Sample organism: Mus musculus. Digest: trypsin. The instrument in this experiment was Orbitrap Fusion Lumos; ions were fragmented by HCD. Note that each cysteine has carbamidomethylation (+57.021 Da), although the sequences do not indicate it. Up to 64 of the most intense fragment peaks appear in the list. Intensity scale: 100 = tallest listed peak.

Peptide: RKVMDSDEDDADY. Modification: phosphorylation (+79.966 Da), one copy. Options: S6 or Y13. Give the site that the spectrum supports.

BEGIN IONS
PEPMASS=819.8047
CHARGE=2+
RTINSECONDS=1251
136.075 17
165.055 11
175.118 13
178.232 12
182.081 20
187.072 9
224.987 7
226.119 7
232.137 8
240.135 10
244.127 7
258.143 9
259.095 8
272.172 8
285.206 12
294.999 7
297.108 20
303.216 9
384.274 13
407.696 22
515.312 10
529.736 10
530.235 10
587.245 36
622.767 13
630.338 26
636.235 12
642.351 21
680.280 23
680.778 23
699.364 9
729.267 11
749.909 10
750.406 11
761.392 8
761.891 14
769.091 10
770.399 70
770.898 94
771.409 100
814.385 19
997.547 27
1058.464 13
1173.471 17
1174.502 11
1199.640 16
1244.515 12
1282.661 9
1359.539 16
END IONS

Site = S6; peptide = RKVMDS[+79.9663]DEDDADY. y1 at 182.081, y2 at 297.108 and b10(2+) at 636.235 can be matched with the modification on S6, but not with it on Y13.

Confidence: confident
Identified fragments: imm(Y) at 136.075, y1 at 182.081, b2 at 285.206, y2 at 297.108, b3 at 384.274, b7-H3PO4(2+) at 407.696, b4 at 515.312, b9-H3PO4(2+) at 529.736, b9-H3PO4(2+) iso1 at 530.235, b10-H3PO4(2+) at 587.245, b11-H3PO4(2+) at 622.767, b5 at 630.338, b10(2+) at 636.235, b12-H3PO4(2+) at 680.280, b12-H3PO4(2+) iso1 at 680.778, b6-H3PO4 at 699.364, b12(2+) at 729.267, b7-H3PO4 at 814.385, b9-H3PO4 at 1058.464, b10-H3PO4 at 1173.471, b11-H3PO4 at 1244.515, b12-H3PO4 at 1359.539